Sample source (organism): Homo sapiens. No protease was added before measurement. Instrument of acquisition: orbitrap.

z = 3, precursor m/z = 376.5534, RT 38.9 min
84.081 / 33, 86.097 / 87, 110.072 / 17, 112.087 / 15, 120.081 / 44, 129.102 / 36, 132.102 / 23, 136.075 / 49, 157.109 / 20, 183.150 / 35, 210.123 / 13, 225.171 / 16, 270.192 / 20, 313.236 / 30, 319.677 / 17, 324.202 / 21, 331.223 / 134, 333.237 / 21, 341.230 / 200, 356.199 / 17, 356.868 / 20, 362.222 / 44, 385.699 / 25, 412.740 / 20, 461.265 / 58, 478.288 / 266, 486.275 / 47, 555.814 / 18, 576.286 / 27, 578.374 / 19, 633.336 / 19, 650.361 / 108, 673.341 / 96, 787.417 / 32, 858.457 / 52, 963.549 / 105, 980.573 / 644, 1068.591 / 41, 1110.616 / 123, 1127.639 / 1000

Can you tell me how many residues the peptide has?
The peptide is 9 residues long.

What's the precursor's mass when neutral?
Subtract 1.00728 from the m/z and multiply the result by 3: 1126.638 Da.

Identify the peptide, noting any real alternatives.
RIAPPDRRF
Reliability: almost certain, 99%
Competing matches: none found

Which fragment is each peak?
1127.639 prec+, 478.288 y3+, 341.230 b3+, 650.361 b6+, 673.341 y5-NH3+, 86.097 imm L/I, 461.265 y3-NH3+, 858.457 y7+, 486.275 y8++, 120.081 imm F, 787.417 y6+, 313.236 a3+, 576.286 y4-NH3+, 385.699 y6-NH3++, 324.202 b3-NH3+, 270.192 b2+, 633.336 b6-NH3+, 112.087 imm R-NH3

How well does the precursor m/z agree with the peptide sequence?
Error +2.1 ppm vs. calculated m/z 376.5526.

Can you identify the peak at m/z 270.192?
m/z 270.192 is due to b2+, that is, the first 2 residues (RI), charge 1+.